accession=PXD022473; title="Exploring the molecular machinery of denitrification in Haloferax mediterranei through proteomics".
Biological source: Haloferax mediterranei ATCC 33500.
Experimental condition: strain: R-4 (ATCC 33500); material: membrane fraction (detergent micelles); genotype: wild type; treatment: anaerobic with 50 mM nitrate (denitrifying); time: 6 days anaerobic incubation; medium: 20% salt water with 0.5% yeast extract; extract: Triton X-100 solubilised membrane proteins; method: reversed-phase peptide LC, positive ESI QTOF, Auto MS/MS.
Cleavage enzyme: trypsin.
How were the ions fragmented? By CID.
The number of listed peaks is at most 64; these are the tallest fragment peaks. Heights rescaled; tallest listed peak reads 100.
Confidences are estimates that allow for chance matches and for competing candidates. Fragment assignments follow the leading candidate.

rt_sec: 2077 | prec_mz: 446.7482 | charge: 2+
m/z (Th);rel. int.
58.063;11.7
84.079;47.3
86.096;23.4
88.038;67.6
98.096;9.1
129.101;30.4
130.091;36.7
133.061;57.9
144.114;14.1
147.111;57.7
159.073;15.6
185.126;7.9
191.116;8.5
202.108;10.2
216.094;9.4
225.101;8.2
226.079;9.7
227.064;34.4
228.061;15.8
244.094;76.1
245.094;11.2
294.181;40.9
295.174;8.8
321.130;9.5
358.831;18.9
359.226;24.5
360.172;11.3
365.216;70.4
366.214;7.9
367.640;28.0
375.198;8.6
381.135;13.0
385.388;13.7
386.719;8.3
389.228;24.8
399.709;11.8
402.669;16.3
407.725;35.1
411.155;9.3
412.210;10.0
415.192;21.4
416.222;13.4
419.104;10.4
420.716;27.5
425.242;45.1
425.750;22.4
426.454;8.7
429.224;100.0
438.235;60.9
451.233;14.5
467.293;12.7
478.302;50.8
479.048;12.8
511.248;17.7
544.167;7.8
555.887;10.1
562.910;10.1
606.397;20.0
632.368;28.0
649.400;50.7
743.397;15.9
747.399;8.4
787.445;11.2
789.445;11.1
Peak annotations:
86.096: immonium L/I
88.038: a1
129.101: y1-H2O
147.111: y1
185.126: int IA
216.094: a2
226.079: b2-H2O
227.064: b2-NH3
244.094: b2
294.181: y2
365.216: y3
389.228: y6^2
415.192: b3
438.235: parent-NH3^2
478.302: y4
511.248: b4-NH3
632.368: y5-NH3
649.400: y5
Rank 1: DQK[Carbamyl]IAFK (90%)
PTMs: carbamylation on K3 | Theoretical neutral mass: 891.4814 Da | Source protein: PGF-CTERM sorting domain-containing protein (HFX_2459, I3R7D4) | Observed mass: 891.482 Da | Stretches of unproven order: none